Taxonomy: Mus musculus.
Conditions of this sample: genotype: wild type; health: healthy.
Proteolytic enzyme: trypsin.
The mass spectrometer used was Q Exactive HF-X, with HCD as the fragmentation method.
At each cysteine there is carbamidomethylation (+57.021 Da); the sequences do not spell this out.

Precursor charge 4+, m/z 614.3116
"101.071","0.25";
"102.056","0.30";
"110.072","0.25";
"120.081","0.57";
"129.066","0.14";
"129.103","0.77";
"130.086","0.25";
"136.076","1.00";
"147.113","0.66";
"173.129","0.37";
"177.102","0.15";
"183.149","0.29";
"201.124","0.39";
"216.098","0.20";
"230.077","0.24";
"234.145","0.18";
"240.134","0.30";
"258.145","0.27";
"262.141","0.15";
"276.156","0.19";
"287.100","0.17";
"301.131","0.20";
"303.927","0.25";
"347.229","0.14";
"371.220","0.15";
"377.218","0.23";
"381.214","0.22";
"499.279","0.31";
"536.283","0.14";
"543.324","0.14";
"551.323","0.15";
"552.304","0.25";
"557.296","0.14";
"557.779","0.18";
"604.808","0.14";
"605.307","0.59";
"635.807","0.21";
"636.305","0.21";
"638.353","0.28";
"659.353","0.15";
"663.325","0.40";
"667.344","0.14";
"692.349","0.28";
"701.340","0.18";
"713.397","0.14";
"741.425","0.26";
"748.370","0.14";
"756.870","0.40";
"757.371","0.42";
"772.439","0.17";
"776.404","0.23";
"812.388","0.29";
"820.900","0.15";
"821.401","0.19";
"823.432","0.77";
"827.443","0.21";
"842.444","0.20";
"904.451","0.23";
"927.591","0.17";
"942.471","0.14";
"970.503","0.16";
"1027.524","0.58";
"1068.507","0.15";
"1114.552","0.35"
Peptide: TNEKVELQELNDRFAN(deam)YIEK
Estimated probability: 65%
Alternatives: TNEKVELQELN(deam)DRFANYIEK, probability 25%
Protein match: Desmin (Des, P31001)
Residues: 105-124
Taxon: Mus musculus
Fragment annotation for the leading candidate:
"101.071","0.25" imm Q;
"102.056","0.30" imm E;
"110.072","0.25" n/a;
"120.081","0.57" imm F;
"129.066","0.14" n/a;
"129.103","0.77" y1-H2O;
"130.086","0.25" y1-NH3;
"136.076","1.00" imm Y;
"147.113","0.66" y1;
"173.129","0.37" n/a;
"177.102","0.15" n/a;
"183.149","0.29" n/a;
"201.124","0.39" n/a;
"216.098","0.20" b2;
"230.077","0.24" n/a;
"234.145","0.18" n/a;
"240.134","0.30" n/a;
"258.145","0.27" y2-H2O;
"262.141","0.15" n/a;
"276.156","0.19" y2;
"287.100","0.17" n/a;
"301.131","0.20" n/a;
"303.927","0.25" n/a;
"347.229","0.14" n/a;
"371.220","0.15" n/a;
"377.218","0.23" n/a;
"381.214","0.22" n/a;
"499.279","0.31" n/a;
"536.283","0.14" n/a;
"543.324","0.14" n/a;
"551.323","0.15" n/a;
"552.304","0.25" y4;
"557.296","0.14" n/a;
"557.779","0.18" n/a;
"604.808","0.14" n/a;
"605.307","0.59" n/a;
"635.807","0.21" y10++;
"636.305","0.21" y10++ M+1;
"638.353","0.28" n/a;
"659.353","0.15" n/a;
"663.325","0.40" n/a;
"667.344","0.14" n/a;
"692.349","0.28" y11++;
"701.340","0.18" n/a;
"713.397","0.14" n/a;
"741.425","0.26" n/a;
"748.370","0.14" n/a;
"756.870","0.40" y12++;
"757.371","0.42" y12++ M+1;
"772.439","0.17" n/a;
"776.404","0.23" n/a;
"812.388","0.29" y13-NH3++;
"820.900","0.15" y13++;
"821.401","0.19" y13++ M+1;
"823.432","0.77" n/a;
"827.443","0.21" n/a;
"842.444","0.20" n/a;
"904.451","0.23" n/a;
"927.591","0.17" n/a;
"942.471","0.14" n/a;
"970.503","0.16" n/a;
"1027.524","0.58" n/a;
"1068.507","0.15" n/a;
"1114.552","0.35" n/a